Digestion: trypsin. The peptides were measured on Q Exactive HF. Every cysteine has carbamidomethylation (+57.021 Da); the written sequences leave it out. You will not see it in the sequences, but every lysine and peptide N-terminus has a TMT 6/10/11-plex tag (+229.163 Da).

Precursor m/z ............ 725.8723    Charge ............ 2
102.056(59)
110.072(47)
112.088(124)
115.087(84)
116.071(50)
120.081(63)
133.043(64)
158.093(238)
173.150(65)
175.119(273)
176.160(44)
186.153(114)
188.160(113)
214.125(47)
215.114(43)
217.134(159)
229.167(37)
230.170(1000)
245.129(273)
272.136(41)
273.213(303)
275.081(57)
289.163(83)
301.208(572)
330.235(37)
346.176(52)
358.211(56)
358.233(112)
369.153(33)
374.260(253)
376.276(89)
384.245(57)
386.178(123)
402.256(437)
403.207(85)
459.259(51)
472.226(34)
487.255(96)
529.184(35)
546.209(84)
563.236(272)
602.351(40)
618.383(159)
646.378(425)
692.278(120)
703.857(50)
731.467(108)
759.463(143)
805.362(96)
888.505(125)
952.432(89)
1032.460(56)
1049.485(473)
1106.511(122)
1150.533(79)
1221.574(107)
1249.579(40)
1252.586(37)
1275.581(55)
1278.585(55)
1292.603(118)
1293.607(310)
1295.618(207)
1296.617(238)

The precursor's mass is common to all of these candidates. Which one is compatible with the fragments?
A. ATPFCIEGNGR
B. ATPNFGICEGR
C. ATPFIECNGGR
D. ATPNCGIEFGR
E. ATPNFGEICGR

ATPFIECNGGR, listed as C. b and y ions matched in the spectrum: 9 for A, 6 for B, 14 for C, 6 for D and 6 for E.

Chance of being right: 0.99
Matched peaks: 102.056 imm(E) | 112.088 imm(R-NH3) | 120.081 imm(F) | 133.043 imm(C(cam)) | 158.093 y1-NH3 | 175.119 y1 | 215.114 y2-NH3 | 217.134 internal PF-CO | 230.170 intact tag | 245.129 internal PF | 272.136 y3-NH3 | 273.213 a1 | 275.081 internal CN | 289.163 y3 | 301.208 b1 | 346.176 internal TPF | 358.211 internal PFI | 374.260 a2 | 384.245 b2-H2O | 386.178 y4-NH3 | 402.256 b2 | 403.207 y4 | 459.259 internal TPFI | 487.255 internal PFIE | 546.209 y5-NH3 | 563.236 y5 | 618.383 a4 | 646.378 b4 | 692.278 y6 | 731.467 a5 | 759.463 b5 | 805.362 y7 | 888.505 b6 | 952.432 y8 | 1032.460 y9-NH3 | 1049.485 y9 | 1150.533 y10